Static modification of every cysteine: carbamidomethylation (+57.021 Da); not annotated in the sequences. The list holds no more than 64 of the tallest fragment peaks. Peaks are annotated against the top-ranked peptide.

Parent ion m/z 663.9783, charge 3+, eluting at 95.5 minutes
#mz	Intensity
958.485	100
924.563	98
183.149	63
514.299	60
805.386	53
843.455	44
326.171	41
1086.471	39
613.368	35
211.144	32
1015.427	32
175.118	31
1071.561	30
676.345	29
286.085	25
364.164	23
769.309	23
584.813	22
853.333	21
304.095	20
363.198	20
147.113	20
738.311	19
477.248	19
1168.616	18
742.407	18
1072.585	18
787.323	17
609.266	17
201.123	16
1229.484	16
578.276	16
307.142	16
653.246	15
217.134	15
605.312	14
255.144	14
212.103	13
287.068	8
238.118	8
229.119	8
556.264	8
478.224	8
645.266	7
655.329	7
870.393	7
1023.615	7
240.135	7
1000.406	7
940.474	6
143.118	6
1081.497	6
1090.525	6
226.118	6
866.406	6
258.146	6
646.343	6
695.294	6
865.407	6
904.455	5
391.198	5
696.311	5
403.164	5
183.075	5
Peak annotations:
- y1, 147.113
- y2, 307.142
- y3, 364.164
- y4, 477.248
- y5, 605.312
- y6, 676.345
- y7, 805.386
- y8, 904.455
- y10, 1090.525
- y15^3+, 578.276
- b7, 787.323
- b9, 1015.427
- b10, 1086.471
- b7-18, 769.309
Peptide: EGAREEDLDAVEAQIGCK, probability 99%
Modifications: only the fixed ones; Monoisotopic mass: 1988.9109 Da; Precursor mass error: +1.1 ppm; Intensity explained: 24%; Bond coverage: 12 of 17; Organism: Mus musculus; Precursor neutral mass: 1988.913 Da; Stretches of unproven order: E1-A3, R4-D7
Probably co-isolated: GTPLDTEVPLER, 2+, precursor 663.85. Ions: y1 175.118, y4 514.299, y5 613.368, y6 742.407, y7 843.455, y8 958.485, y9 1071.561, y10 1168.616

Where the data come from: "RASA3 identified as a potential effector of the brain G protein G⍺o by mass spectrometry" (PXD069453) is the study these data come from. The sample was obtained from Mus musculus. Conditions of this sample: material: whole brain lysate immunoprecipitate; treatment: control IgG IP; extract: gel plug in-gel tryptic digest. The protein sample was treated with trypsin for digestion. Data were collected on Q Exactive Plus.